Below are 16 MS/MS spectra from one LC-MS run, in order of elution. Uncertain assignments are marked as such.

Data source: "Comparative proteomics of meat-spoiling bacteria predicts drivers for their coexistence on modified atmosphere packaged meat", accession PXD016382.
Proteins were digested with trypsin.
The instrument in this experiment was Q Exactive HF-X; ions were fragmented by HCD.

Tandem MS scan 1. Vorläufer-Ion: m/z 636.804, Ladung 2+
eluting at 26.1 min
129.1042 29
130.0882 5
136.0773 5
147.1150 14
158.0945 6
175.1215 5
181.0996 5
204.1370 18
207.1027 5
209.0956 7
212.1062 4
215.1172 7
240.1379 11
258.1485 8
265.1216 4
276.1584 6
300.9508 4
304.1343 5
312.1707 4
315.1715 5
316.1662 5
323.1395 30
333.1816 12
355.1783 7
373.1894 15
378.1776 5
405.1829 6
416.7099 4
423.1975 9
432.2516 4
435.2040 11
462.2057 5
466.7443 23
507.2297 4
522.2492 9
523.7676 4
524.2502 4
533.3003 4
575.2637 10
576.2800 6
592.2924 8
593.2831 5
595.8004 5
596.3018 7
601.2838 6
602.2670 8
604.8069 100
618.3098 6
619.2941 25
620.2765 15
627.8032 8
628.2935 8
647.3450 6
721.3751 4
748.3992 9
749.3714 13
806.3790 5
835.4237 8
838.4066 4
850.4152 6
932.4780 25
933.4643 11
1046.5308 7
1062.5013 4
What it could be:
1. RYDGSGITM[Oxidation]EK (prob. 0.99)
PTMs: oxidation on M9
Monoisotopic mass: 1271.5816 Da
Peak identities: 129.1042 (y1-H2O), 130.0882 (y1-NH3), 136.0773 (imm Y), 147.1150 (y1), 258.1485 (y2-H2O), 276.1584 (y2), 405.1829 (y3-H2O), 416.7099 (b8-H2O++), 423.1975 (y3), 435.2040 (b3), 524.2502 (y4), 604.8069 (p-CH4SO++), 627.8032 (p-H2O++), 628.2935 (p-NH3++), 721.3751 (a7), 749.3714 (b7), 838.4066 (y8), 850.4152 (b8), 1062.5013 (b10-CH4SO)

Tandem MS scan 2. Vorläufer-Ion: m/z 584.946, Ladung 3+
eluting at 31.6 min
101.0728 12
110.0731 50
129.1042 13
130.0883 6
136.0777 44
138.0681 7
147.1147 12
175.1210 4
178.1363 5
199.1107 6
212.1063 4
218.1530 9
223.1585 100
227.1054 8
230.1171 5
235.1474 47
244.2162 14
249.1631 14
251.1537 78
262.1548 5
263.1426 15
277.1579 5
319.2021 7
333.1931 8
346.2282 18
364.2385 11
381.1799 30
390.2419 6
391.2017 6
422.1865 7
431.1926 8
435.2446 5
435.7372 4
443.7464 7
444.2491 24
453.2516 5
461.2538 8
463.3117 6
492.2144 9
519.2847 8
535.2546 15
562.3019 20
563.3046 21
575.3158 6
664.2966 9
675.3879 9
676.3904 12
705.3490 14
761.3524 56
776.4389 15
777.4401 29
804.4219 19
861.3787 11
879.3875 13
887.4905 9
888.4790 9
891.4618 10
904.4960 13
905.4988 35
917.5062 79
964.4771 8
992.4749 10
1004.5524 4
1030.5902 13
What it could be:
1. RPGGYC[Carbamidomethyl]TSLPESGESR (prob. 0.90)
PTMs: carbamidomethylation on C6
Monoisotopic mass: 1751.7897 Da
Peak identities: 136.0777 (imm Y), 175.1210 (y1), 262.1548 (y2), 381.1799 (y7++), 391.2017 (y3), 431.1926 (y4-NH3), 535.2546 (y5), 664.2966 (y6), 761.3524 (y7), 861.3787 (b8-H2O), 879.3875 (b8), 964.4771 (a9), 992.4749 (b9)
Looks chimeric with: YVQTLTQTGR/2 at m/z 583.82, with 263.1426 (b2), 333.1931 (y3), 461.2538 (y4), 562.3019 (y5), 675.3879 (y6), 776.4389 (y7), 904.4960 (y8)

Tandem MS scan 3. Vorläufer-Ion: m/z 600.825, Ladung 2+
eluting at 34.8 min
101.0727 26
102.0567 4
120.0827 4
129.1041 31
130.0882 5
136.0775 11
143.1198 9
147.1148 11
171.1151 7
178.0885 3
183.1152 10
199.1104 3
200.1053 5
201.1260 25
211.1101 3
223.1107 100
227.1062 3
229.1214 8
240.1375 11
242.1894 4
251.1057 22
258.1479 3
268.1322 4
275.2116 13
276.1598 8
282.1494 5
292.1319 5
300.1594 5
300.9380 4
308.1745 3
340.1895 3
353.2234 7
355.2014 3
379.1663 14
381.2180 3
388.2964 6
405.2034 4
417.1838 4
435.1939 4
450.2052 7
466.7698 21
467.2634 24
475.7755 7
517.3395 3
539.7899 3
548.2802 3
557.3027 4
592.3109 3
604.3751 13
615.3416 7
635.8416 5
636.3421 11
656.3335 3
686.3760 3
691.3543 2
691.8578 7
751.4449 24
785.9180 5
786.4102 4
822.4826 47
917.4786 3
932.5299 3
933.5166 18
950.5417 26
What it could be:
1. SYQAFSEIKK (prob. 0.99)
PTMs: none
Monoisotopic mass: 1199.6186 Da
Peak identities: 101.0727 (imm Q), 102.0567 (imm E), 120.0827 (imm F), 129.1041 (y1-H2O), 130.0882 (y1-NH3), 136.0775 (imm Y), 147.1148 (y1), 200.1053 (int(QA)), 223.1107 (a2), 242.1894 (int(IK)), 251.1057 (b2), 275.2116 (y2), 292.1319 (int(YQ)), 379.1663 (b3), 388.2964 (y3), 435.1939 (int(AFSE)), 450.2052 (b4), 466.7698 (y8-H2O++), 467.2634 (y8-NH3++), 475.7755 (y8++), 517.3395 (y4), 557.3027 (y9++), 592.3109 (p-NH3++), 604.3751 (y5), 751.4449 (y6), 822.4826 (y7), 932.5299 (y8-H2O), 933.5166 (y8-NH3), 950.5417 (y8)
Looks chimeric with: EVAVEPEKTEAPIEKE/3 at m/z 599.98, with 229.1214 (b2), 276.1598 (y2), 300.1594 (b3), 405.2034 (y3), 615.3416 (y5), 686.3760 (y6)

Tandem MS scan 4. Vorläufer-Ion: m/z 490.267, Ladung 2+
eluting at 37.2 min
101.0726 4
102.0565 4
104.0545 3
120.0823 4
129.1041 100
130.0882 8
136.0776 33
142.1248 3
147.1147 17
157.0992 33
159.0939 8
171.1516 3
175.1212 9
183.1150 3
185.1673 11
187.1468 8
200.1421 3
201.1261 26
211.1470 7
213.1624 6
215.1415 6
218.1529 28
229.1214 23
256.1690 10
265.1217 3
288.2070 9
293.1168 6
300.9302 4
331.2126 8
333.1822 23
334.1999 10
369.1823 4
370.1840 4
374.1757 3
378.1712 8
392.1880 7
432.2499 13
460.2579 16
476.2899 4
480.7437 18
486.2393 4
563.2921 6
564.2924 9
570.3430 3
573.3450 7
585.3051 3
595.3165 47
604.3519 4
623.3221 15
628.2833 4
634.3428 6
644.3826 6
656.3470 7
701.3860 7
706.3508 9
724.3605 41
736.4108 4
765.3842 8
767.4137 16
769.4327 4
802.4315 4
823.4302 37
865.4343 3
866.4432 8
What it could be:
1. ITMAM[Oxidation]IQR (prob. 0.85)
PTMs: oxidation on M5
Monoisotopic mass: 978.4991 Da
Peak identities: 101.0726 (imm Q), 104.0545 (imm M), 175.1212 (y1), 187.1468 (a2), 215.1415 (b2), 570.3430 (y5-CH4SO), 634.3428 (y5), 701.3860 (y6-CH4SO), 765.3842 (y6), 802.4315 (y7-CH4SO)

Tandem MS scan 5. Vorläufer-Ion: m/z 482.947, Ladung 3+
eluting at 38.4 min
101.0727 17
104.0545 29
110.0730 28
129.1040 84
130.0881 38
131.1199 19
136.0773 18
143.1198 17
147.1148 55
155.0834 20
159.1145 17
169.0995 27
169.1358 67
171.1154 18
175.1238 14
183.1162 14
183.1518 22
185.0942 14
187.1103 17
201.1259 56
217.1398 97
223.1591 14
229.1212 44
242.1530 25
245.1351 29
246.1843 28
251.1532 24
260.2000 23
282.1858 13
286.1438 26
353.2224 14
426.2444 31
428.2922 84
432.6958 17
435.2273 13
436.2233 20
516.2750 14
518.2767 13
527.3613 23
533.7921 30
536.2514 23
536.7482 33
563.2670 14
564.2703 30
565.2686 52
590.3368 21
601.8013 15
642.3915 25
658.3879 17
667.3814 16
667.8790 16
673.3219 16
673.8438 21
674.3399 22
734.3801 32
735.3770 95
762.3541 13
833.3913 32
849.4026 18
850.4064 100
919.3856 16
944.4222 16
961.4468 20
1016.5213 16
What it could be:
1. IGPLGQQGHLAEVK (prob. 0.60)
2. IGPLGQQGHIAEVK (prob. 0.30)
Leucine and isoleucine cannot be told apart here.
Peak identities, taking the likeliest candidate: 101.0727 (imm Q), 110.0730 (imm H), 129.1040 (y1-H2O), 130.0881 (y1-NH3), 143.1198 (a2), 147.1148 (y1), 171.1154 (b2), 246.1843 (y2), 426.2444 (y12+++), 533.7921 (y10++), 590.3368 (y11++)

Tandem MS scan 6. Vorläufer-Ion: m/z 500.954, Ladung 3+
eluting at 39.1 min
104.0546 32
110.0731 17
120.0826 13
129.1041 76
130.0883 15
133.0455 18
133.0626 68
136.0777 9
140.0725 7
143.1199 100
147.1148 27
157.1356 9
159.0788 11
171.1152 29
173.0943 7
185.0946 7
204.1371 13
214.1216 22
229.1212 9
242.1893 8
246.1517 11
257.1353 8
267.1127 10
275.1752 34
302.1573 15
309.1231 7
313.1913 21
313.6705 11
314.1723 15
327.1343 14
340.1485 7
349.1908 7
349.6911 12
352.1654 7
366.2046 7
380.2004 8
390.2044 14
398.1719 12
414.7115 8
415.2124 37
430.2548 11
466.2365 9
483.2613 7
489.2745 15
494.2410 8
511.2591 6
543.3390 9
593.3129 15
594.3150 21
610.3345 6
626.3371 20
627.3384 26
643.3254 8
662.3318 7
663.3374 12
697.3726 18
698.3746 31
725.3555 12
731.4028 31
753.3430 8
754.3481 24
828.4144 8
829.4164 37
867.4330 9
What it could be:
1. ETNALLKPESIASK (prob. 0.90)
PTMs: none
Monoisotopic mass: 1499.8195 Da
Peak identities: 129.1041 (y1-H2O), 130.0883 (y1-NH3), 147.1148 (y1), 327.1343 (b3-H2O), 366.2046 (y7++), 398.1719 (b4-H2O), 430.2548 (y8++), 511.2591 (b5-H2O), 543.3390 (y10++), 731.4028 (y7)

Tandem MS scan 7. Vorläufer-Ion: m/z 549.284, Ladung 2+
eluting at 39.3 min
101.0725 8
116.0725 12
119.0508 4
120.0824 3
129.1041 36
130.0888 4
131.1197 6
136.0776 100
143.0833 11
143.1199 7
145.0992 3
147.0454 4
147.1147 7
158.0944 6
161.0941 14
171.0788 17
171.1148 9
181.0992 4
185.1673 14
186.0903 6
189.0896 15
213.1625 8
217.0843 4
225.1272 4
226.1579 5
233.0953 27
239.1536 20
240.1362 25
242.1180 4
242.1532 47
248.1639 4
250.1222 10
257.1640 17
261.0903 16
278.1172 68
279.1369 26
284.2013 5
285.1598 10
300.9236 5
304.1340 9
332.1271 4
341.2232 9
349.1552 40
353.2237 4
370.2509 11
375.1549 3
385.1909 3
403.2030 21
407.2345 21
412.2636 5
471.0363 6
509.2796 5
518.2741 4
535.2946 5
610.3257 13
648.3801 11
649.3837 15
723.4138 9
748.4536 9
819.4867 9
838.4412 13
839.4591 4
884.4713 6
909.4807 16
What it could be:
1. STADITNFTK (prob. 0.90)
PTMs: none
Monoisotopic mass: 1096.5401 Da
Peak identities: 120.0824 (imm F), 129.1041 (y1-H2O), 130.0888 (y1-NH3), 147.1147 (y1), 161.0941 (a2), 171.0788 (b2-H2O), 189.0896 (b2), 242.1180 (b3-H2O), 248.1639 (y2), 375.1549 (b4), 509.2796 (y4), 610.3257 (y5), 723.4138 (y6), 838.4412 (y7), 909.4807 (y8)

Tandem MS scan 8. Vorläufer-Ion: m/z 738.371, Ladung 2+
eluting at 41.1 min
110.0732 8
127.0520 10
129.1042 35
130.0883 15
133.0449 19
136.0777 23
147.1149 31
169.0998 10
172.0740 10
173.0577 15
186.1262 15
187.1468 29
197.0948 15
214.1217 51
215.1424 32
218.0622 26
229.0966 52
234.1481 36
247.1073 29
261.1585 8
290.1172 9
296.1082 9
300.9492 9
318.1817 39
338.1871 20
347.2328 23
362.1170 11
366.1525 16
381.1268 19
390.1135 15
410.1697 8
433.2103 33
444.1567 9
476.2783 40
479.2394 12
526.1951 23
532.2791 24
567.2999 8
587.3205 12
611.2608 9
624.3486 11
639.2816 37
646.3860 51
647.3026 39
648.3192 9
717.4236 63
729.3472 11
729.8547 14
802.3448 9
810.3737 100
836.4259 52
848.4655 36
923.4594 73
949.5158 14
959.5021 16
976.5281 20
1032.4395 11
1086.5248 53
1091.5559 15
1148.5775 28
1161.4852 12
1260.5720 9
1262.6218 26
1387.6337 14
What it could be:
1. VNNGDQMAGIELSK (prob. 0.99)
PTMs: none
Monoisotopic mass: 1474.7086 Da
Peak identities: 129.1042 (y1-H2O), 130.0883 (y1-NH3), 147.1149 (y1), 186.1262 (a2), 197.0948 (b2-NH3), 214.1217 (b2), 234.1481 (y2), 347.2328 (y3), 476.2783 (y4), 646.3860 (y6), 717.4236 (y7), 729.8547 (p-NH3++), 848.4655 (y8), 959.5021 (y9-NH3), 976.5281 (y9), 1091.5559 (y10), 1148.5775 (y11), 1262.6218 (y12)
Looks chimeric with: GDGC[Carbamidomethyl]YLYDVDGNK/2 at m/z 738.32, with 173.0577 (b2), 261.1585 (y2), 318.1817 (y3), 390.1135 (b4), 433.2103 (y4), 532.2791 (y5), 810.3737 (y7), 923.4594 (y8), 1086.5248 (y9)

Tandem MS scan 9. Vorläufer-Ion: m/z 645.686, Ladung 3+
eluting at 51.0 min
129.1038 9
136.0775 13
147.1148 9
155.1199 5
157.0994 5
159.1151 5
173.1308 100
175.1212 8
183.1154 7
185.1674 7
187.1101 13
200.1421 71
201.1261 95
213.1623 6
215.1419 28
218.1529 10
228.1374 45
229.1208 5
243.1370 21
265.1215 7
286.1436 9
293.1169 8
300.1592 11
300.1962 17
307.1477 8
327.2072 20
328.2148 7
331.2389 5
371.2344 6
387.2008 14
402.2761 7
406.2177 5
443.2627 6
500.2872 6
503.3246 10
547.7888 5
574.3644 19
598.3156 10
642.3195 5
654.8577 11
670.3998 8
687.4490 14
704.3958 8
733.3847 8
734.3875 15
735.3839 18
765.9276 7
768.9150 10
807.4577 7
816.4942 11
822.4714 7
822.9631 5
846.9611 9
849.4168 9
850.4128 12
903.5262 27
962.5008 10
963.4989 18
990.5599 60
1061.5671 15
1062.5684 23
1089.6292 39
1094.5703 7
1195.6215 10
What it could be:
1. IEGVEVLTGTEHGIIPDR (prob. 0.99)
PTMs: none
Monoisotopic mass: 1934.0109 Da
Peak identities: 175.1212 (y1), 215.1419 (a2), 243.1370 (b2), 300.1592 (b3), 387.2008 (y3), 500.2872 (y4), 547.7888 (y10++), 598.3156 (y11++), 654.8577 (y12++), 670.3998 (y6), 704.3958 (y13++), 765.9276 (b15-H2O++), 768.9150 (y14++), 807.4577 (y7), 846.9611 (y16++), 1094.5703 (y10), 1195.6215 (y11)
Looks chimeric with: SIVSSELATAIAK/2 at m/z 645.38, with 147.1148 (y1), 201.1261 (b2), 218.1529 (y2), 300.1962 (b3), 331.2389 (y3), 402.2761 (y4), 503.3246 (y5), 574.3644 (y6), 687.4490 (y7), 816.4942 (y8), 903.5262 (y9), 990.5599 (y10), 1089.6292 (y11)

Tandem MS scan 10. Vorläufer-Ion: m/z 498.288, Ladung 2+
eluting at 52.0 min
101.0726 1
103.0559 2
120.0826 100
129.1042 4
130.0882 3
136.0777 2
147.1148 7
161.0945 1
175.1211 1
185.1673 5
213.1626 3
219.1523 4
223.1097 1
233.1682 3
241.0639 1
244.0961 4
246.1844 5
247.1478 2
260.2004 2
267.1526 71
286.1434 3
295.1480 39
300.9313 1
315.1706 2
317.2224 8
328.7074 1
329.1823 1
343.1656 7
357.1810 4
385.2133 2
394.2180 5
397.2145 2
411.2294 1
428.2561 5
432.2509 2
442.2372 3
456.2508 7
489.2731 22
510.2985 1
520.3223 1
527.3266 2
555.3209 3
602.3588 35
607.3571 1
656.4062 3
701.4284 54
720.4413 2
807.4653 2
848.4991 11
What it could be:
1. FFVIGDAVK (prob. 0.99)
PTMs: none
Monoisotopic mass: 994.5488 Da
Peak identities: 120.0826 (imm F), 129.1042 (y1-H2O), 130.0882 (y1-NH3), 147.1148 (y1), 185.1673 (int(VI-CO)), 213.1626 (int(VI)), 219.1523 (int(FV-CO)), 244.0961 (int(GDA)), 246.1844 (y2), 247.1478 (int(FV)), 267.1526 (a2), 286.1434 (int(IGD)), 295.1480 (b2), 317.2224 (y3), 343.1656 (int(GDAV)), 357.1810 (int(IGDA)), 385.2133 (int(VIGD)), 394.2180 (b3), 432.2509 (y4), 489.2731 (y5), 602.3588 (y6), 701.4284 (y7), 848.4991 (y8)

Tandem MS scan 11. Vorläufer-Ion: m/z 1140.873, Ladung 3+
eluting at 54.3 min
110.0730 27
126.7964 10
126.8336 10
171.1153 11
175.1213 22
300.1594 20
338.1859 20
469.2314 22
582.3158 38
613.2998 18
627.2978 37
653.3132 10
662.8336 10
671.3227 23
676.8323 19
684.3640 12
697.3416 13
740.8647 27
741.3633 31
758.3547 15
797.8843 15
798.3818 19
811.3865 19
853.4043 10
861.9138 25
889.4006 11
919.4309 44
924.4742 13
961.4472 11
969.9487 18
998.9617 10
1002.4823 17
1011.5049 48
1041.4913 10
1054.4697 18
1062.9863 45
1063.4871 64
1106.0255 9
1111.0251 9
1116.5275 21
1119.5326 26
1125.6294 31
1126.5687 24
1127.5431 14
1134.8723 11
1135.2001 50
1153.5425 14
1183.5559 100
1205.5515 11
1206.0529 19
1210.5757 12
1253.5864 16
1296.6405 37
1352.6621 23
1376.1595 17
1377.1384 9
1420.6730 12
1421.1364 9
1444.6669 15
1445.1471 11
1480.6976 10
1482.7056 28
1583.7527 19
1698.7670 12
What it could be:
1. LGEFSHSMLNHVQNQDTGEIGDSLNDLMYR (prob. 0.99)
PTMs: none
Monoisotopic mass: 3419.5511 Da
Peak identities: 110.0730 (imm H), 171.1153 (b2), 175.1213 (y1), 300.1594 (b3), 338.1859 (y2), 469.2314 (y3), 582.3158 (y4), 627.2978 (b11++), 653.3132 (b6-H2O), 671.3227 (b6), 676.8323 (b12++), 697.3416 (y5), 740.8647 (b13++), 741.3633 (b13++ isotope), 758.3547 (b7), 797.8843 (b14++), 798.3818 (b14++ isotope), 811.3865 (y6), 853.4043 (b15-NH3++), 861.9138 (b15++), 889.4006 (b8), 919.4309 (b16++), 924.4742 (y7), 961.4472 (b17-NH3++), 969.9487 (b17++), 1002.4823 (b9), 1011.5049 (y8), 1054.4697 (b19-NH3++), 1062.9863 (b19++), 1063.4871 (b19++ isotope), 1111.0251 (b20-NH3++), 1116.5275 (b10), 1119.5326 (b20++), 1134.8723 (p-H2O+++), 1135.2001 (p-NH3+++), 1183.5559 (y10), 1205.5515 (b22++), 1206.0529 (b22++ isotope), 1253.5864 (b11), 1296.6405 (y11), 1352.6621 (b12), 1482.7056 (y13), 1583.7527 (y14)

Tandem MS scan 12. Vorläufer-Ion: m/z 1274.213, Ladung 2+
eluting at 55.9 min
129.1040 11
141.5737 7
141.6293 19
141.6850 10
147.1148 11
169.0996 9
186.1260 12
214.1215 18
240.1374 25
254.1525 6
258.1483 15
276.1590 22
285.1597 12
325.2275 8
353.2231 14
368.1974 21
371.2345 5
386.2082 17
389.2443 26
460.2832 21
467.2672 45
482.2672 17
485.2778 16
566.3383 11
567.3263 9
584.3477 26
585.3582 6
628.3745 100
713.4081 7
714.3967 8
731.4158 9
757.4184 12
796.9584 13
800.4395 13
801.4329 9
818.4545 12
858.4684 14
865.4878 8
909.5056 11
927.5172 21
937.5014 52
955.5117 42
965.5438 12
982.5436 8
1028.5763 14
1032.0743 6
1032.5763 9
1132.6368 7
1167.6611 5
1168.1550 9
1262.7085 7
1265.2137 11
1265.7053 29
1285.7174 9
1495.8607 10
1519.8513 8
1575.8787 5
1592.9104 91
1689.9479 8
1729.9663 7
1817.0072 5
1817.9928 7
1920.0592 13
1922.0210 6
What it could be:
1. NVATVVFSHPPIGTVGLTEPAAIEK (prob. 0.99)
PTMs: none
Monoisotopic mass: 2546.3744 Da
Peak identities: 129.1040 (y1-H2O), 147.1148 (y1), 169.0996 (int(PA)), 186.1260 (a2), 214.1215 (b2), 240.1374 (int(PAA)), 258.1483 (y2-H2O), 276.1590 (y2), 285.1597 (b3), 353.2231 (int(PAAI)), 368.1974 (b4-H2O), 371.2345 (y3-H2O), 386.2082 (b4), 389.2443 (y3), 460.2832 (y4), 467.2672 (b5-H2O), 482.2672 (int(PAAIE)), 485.2778 (b5), 566.3383 (b6-H2O), 567.3263 (b6-NH3), 584.3477 (b6), 628.3745 (y6), 713.4081 (b7-H2O), 714.3967 (b7-NH3), 731.4158 (b7), 757.4184 (y7), 796.9584 (y16++), 800.4395 (b8-H2O), 818.4545 (b8), 858.4684 (y8), 865.4878 (y17++), 927.5172 (a9), 937.5014 (b9-H2O), 955.5117 (b9), 982.5436 (y19++), 1028.5763 (y10), 1032.0743 (y20++), 1032.5763 (y20++ isotope), 1167.6611 (y23++), 1168.1550 (y23++ isotope), 1262.7085 (b12), 1265.2137 (p-H2O++), 1265.7053 (p-NH3++), 1285.7174 (y13), 1495.8607 (y15), 1519.8513 (b15), 1575.8787 (y16-NH3), 1592.9104 (y16), 1689.9479 (b17), 1729.9663 (y17), 1817.0072 (y18), 1920.0592 (b19)

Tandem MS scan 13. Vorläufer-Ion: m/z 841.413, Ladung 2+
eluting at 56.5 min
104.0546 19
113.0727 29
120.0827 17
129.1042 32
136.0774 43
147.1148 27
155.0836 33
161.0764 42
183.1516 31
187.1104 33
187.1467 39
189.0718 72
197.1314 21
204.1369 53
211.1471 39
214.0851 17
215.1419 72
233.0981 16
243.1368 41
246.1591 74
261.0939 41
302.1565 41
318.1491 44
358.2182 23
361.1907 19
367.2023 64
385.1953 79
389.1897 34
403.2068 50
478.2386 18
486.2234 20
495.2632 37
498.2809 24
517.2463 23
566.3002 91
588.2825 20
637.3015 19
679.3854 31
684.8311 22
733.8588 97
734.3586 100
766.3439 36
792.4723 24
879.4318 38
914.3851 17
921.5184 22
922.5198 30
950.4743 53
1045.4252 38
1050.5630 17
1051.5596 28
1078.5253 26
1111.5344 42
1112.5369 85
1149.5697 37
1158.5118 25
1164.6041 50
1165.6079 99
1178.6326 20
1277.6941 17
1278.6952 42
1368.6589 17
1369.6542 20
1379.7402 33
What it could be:
1. ELAPLIMDYM[Oxidation]MPNK (prob. 0.50)
2. ELAPLIMDYMM[Oxidation]PNK (prob. 0.40)
3. DVPGYAQAIEEFDAR as its M+1 isotope (prob. 0.10)
Peak identities, taking the likeliest candidate: 104.0546 (imm M), 129.1042 (y1-H2O), 136.0774 (imm Y), 147.1148 (y1), 215.1419 (a2), 243.1368 (b2), 358.2182 (y3), 684.8311 (y11++), 914.3851 (y7), 1045.4252 (y8), 1158.5118 (y9), 1368.6589 (y11), 1369.6542 (y11 isotope)
Looks chimeric with: GMLTINEELIAQYGK/2 at m/z 840.45, with 189.0718 (b2), 204.1369 (y2), 302.1565 (b3), 367.2023 (y3), 403.2068 (b4), 495.2632 (y4), 566.3002 (y5), 679.3854 (y6), 792.4723 (y7), 921.5184 (y8), 1050.5630 (y9), 1164.6041 (y10), 1277.6941 (y11)

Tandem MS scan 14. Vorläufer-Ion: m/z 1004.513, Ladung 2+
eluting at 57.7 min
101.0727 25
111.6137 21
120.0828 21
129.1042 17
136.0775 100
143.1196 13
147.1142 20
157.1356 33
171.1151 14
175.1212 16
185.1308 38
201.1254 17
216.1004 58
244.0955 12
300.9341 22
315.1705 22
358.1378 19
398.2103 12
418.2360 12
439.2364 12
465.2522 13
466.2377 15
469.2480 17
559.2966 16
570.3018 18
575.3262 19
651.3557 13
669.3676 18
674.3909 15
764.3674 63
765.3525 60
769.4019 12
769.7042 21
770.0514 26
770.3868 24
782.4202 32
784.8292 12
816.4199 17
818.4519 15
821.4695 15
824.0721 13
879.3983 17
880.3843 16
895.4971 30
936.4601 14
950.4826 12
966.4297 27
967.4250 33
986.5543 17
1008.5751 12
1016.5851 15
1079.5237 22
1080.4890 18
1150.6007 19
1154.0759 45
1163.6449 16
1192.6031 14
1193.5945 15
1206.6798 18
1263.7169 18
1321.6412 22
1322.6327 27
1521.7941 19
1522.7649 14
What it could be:
1. SQVTATVELLSDPSDNGFK (prob. 0.99)
PTMs: none
Monoisotopic mass: 2006.9797 Da
Peak identities: 101.0727 (imm Q), 120.0828 (imm F), 129.1042 (y1-H2O), 147.1142 (y1), 216.1004 (b2), 315.1705 (b3), 398.2103 (b4-H2O), 465.2522 (y4), 469.2480 (b5-H2O), 570.3018 (b6-H2O), 669.3676 (b7-H2O), 764.3674 (y7), 816.4199 (b8), 879.3983 (y8), 966.4297 (y9), 967.4250 (y9 isotope), 1079.5237 (y10), 1192.6031 (y11), 1321.6412 (y12)

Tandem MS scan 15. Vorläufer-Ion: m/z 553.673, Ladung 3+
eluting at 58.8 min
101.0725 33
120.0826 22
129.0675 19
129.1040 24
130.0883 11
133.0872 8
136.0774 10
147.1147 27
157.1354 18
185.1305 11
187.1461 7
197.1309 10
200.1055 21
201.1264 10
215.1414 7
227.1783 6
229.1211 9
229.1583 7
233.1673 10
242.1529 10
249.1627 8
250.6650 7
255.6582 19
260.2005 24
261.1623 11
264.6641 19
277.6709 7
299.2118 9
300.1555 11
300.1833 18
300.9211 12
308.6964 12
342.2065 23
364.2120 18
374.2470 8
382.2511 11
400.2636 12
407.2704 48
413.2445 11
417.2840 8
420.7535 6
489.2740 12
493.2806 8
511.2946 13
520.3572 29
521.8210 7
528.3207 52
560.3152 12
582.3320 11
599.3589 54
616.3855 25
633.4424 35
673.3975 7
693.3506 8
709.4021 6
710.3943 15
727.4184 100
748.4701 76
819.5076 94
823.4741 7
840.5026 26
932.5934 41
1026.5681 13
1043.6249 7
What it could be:
1. KGLTQAQLADLLFLK (prob. 0.99)
PTMs: none
Monoisotopic mass: 1657.9767 Da
Peak identities: 101.0725 (imm Q), 120.0826 (imm F), 129.1040 (y1-H2O), 130.0883 (y1-NH3), 147.1147 (y1), 157.1354 (int(LA-CO)), 185.1305 (int(LA)), 187.1461 (int(LT-CO)), 197.1309 (int(LT-H2O)), 200.1055 (int(QA)), 201.1264 (int(DL-CO)), 215.1414 (int(LT)), 227.1783 (int(LL)), 229.1211 (int(DL)), 233.1673 (int(LF-CO)), 242.1529 (int(QL)), 255.6582 (b5-H2O++), 260.2005 (y2), 261.1623 (int(LF)), 264.6641 (b5++), 299.2118 (b3), 300.1833 (b6++), 342.2065 (int(DLL)), 364.2120 (b7++), 374.2470 (int(LLF)), 382.2511 (b4-H2O), 400.2636 (b4), 407.2704 (y3), 413.2445 (int(LADL)), 420.7535 (b8++), 489.2740 (int(DLLF)), 511.2946 (b5-NH3), 520.3572 (y4), 521.8210 (y9-H2O++), 528.3207 (b5), 582.3320 (b6-NH3), 599.3589 (b6), 633.4424 (y5), 709.4021 (b7-H2O), 710.3943 (b7-NH3), 727.4184 (b7), 748.4701 (y6), 819.5076 (y7), 823.4741 (b8-NH3), 840.5026 (b8), 932.5934 (y8), 1026.5681 (b10), 1043.6249 (y9-NH3)

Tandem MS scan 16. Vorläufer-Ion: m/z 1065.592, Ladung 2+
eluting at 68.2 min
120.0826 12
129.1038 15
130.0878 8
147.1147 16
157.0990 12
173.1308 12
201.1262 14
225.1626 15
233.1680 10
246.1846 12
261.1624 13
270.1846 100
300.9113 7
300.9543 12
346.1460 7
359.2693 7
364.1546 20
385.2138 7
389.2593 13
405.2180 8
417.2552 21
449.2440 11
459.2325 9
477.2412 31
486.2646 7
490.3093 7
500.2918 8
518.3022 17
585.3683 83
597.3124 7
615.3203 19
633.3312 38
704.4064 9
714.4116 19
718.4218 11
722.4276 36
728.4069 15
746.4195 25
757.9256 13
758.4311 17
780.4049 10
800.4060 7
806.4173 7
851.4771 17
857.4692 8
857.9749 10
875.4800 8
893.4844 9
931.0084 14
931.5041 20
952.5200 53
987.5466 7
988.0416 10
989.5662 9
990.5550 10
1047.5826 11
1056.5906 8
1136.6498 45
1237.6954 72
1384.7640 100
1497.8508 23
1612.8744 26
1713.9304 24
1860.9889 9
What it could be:
1. GVIFTDIFTALTEHPELVK (prob. 0.99)
PTMs: none
Monoisotopic mass: 2129.1409 Da
Peak identities: 120.0826 (imm F), 129.1038 (a2), 130.0878 (y1-NH3), 147.1147 (y1), 157.0990 (b2), 233.1680 (int(IF-CO)), 246.1846 (y2), 261.1624 (int(IF)), 270.1846 (b3), 346.1460 (int(FTD-H2O)), 359.2693 (y3), 364.1546 (int(FTD)), 389.2593 (a4), 417.2552 (b4), 477.2412 (int(IFTD)), 490.3093 (a5), 500.2918 (b5-H2O), 518.3022 (b5), 585.3683 (y5), 615.3203 (b6-H2O), 633.3312 (b6), 718.4218 (a7), 722.4276 (y6), 728.4069 (b7-H2O), 746.4195 (b7), 851.4771 (y7), 857.4692 (y15++), 857.9749 (y15++ isotope), 875.4800 (b8-H2O), 893.4844 (b8), 931.0084 (y16++), 931.5041 (y16++ isotope), 952.5200 (y8), 987.5466 (y17++), 988.0416 (y17++ isotope), 1056.5906 (p-H2O++), 1136.6498 (y10), 1237.6954 (y11), 1384.7640 (y12), 1497.8508 (y13), 1612.8744 (y14), 1713.9304 (y15), 1860.9889 (y16)